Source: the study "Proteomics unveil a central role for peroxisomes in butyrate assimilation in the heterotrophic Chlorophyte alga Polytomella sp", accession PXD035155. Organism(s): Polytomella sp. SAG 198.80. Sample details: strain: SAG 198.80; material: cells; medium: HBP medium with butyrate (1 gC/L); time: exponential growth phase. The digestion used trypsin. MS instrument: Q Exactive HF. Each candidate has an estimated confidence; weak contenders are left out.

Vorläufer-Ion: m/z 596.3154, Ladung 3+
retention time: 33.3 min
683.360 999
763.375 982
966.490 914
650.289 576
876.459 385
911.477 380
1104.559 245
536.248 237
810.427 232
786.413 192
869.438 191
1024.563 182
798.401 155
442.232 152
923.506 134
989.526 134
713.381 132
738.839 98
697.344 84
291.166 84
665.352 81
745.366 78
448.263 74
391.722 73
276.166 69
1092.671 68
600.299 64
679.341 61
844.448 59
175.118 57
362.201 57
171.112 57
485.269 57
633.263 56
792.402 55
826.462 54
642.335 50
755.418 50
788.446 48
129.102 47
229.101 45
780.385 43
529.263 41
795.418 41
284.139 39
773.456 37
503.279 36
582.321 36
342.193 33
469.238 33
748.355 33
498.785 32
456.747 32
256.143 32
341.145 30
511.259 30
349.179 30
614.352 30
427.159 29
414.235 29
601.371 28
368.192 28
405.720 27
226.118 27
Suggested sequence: TPAGDKLDLILNC[Propionamide]ASGK (good)
Modifications: propionamide on C13; Molecular formula: C76H131N21O26S; Precursor error: -2.9 ppm; Bonds covered: 9 of 16
Assignments: y3 +SGK 291.166, y4 +A 362.201, y5 +C[Propionamide] 536.248, y6 +N 650.289, y7 +L 763.375, y8 +I 876.459, y9 +L 989.526, y10 +D 1104.559, b7 683.360, b7++ 342.193, b8 +D 798.401, b9 +L 911.477, b10 +I 1024.563, b13++ +LNC[Propionamide] 713.381, b15++ +AS 792.402, y1-H2O 129.102, y6-NH3 633.263, y7-H2O 745.366, y15-NH3++ 786.413, b7-H2O 665.352, b8-H2O 780.385, a2 171.112, PAG internal 226.118, PAGD internal 341.145, GDKL internal 414.235, PAGDK internal 469.238, PAGDKL internal 582.321